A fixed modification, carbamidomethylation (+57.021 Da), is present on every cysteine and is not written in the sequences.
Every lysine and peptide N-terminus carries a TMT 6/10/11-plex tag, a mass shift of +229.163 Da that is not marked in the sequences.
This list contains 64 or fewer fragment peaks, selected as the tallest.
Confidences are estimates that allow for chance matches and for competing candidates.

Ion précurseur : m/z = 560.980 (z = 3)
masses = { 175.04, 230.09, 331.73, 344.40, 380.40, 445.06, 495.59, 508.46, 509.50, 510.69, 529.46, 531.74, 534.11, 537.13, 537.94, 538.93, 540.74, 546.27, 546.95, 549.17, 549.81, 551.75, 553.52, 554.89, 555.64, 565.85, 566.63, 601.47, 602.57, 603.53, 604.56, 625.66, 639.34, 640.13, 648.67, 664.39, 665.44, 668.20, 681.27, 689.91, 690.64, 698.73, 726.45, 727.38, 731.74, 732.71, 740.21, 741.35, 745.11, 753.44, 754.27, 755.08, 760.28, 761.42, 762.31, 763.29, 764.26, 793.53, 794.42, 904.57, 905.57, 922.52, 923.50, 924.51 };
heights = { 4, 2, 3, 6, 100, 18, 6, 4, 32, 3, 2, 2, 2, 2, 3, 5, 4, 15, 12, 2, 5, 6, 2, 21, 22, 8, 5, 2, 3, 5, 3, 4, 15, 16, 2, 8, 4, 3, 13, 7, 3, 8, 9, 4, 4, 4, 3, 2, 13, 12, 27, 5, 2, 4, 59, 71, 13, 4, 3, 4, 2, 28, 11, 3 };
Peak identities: 175.04 y1, 664.39 y5, 793.53 y6, 922.52 y7, 380.40 b3(2+), 445.06 b4(2+), 509.50 b5(2+), 565.85 b6(2+), 639.34 b7(2+), 754.27 b9(2+), 745.11 b9-18(2+), 681.27 b8-18(2+) or b8-17(2+), 665.44 y5 isotope, 923.50 y7 isotope
Sequences that fit:
1) GKDEELFTQR, probability 99%
Modified residues: only the fixed ones; Molecular formula: C68[13C]8H123N17[15N]2O23; Calculated mass: 1679.9248 Da; Backbone bonds with an ion: 6 of 9; Protein match: RNA helicase (DDX4, A0A671UF64); Location: 132-141; Organism: Sparus aurata; Neutral mass: 1679.918 Da

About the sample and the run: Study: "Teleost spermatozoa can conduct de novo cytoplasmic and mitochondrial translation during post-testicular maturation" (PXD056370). The material is from Sparus aurata. Digestion of the proteins employed trypsin. The method of fragmentation was CID. Fragment tolerance: 0.5 m/z.